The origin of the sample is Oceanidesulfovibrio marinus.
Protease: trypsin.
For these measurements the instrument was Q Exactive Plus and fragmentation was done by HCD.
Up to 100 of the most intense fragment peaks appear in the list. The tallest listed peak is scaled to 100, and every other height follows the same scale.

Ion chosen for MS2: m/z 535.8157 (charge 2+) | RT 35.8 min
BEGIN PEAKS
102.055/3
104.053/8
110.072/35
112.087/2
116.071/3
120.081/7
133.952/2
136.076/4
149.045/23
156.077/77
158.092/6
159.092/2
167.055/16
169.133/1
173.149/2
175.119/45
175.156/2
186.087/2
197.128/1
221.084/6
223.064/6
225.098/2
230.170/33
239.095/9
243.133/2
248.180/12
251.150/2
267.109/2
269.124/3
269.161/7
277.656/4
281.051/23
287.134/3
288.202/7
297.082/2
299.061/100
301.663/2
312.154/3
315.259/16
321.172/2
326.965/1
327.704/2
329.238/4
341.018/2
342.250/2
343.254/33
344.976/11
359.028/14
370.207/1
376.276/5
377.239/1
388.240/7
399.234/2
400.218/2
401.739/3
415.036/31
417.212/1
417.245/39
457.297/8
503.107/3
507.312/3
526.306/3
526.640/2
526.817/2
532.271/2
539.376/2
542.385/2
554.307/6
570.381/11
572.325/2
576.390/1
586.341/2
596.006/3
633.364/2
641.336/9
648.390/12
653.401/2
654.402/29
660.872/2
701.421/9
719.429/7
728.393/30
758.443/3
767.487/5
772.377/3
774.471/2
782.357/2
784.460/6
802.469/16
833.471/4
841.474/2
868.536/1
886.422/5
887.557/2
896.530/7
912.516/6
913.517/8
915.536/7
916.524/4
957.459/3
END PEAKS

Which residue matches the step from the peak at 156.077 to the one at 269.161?
For a gap of 113.084, the match is leucine or isoleucine (L/I), with residue mass 113.084.

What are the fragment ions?
- y1 +H, 156.077
- y2 +L, 269.161
- y3 +T, 370.207
- b1 +(+229.16)-V, 329.238
- b2 +Q, 457.297
- b3 +I, 570.381
- b4 +M, 701.421
- b5 +T, 802.469
- y2-H2O, 251.150
- b5-H2O, 784.460
- a3, 542.385
- a5, 774.471
- imm(M), 104.053
- imm(H), 110.072
- intact tag, 230.170

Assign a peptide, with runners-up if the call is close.
(+229.16)-VQIMTLH
Est. probability: 0.98

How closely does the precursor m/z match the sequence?
Error +1.1 ppm vs. calculated m/z 535.8151.

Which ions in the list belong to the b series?
b1, b2, b3, b4 and b5.

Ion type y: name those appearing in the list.
y1, y2 and y3.